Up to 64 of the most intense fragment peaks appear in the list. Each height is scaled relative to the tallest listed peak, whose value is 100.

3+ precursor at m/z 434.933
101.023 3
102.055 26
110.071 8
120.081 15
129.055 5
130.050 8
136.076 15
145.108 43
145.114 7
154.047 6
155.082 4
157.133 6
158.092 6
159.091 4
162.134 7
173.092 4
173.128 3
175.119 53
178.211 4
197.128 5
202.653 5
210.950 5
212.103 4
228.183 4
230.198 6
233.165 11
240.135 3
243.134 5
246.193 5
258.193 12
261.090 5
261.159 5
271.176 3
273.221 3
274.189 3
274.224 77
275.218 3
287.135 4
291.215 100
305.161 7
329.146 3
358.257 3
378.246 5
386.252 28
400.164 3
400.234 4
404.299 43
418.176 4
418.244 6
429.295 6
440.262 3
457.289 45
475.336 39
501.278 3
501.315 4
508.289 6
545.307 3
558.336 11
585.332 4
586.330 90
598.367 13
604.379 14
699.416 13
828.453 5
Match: (+144.10)-LQAEIEALK(+144.10), 99%
Cleavages seen: 8 of 8 | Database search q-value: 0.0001 | Protein match: Keratin, type II cytoskeletal 8 (Krt8, P11679) | Position in protein: 323-331 | Order not fixed by the main ion series: none
What each peak is: 291.22 -> y1, 404.30 -> y2, 202.65 -> y2^2+, 475.34 -> y3, 604.38 -> y4, 258.19 -> b1, 386.25 -> b2, 457.29 -> b3, 586.33 -> b4, 699.42 -> b5, 828.45 -> b6, 274.19 -> y1-17, 440.26 -> b3-17, 230.20 -> a1, 358.26 -> a2, 429.30 -> a3, 558.34 -> a4, 243.13 -> internal-EI, 329.15 -> internal-QAE, 102.06 -> immonium E, 145.11 -> intact tag

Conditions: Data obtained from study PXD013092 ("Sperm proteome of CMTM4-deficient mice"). Sample organism: Mus musculus. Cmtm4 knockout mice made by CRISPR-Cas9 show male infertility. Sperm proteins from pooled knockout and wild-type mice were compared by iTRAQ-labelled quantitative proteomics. Sample conditions: material: sperm; itraq mix: Cmtm4 knockout and wild type. Protease for the digest: trypsin. Acquisition instrument: Q Exactive.